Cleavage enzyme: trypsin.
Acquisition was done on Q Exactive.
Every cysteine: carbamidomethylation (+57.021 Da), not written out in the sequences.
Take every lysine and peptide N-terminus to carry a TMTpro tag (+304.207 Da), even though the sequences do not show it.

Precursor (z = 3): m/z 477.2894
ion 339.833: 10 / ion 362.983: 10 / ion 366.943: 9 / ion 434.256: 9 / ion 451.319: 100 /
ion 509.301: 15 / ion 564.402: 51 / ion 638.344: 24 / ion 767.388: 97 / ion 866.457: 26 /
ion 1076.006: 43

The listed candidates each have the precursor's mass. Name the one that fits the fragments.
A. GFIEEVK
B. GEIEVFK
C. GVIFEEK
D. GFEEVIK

Best fit: D
b and y ions matched: 2 for A, 1 for B, 1 for C and 6 for D.

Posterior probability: 0.99
Peak assignments:
451.319	y1
509.301	b2
564.402	y2
638.344	b3
767.388	b4
866.457	b5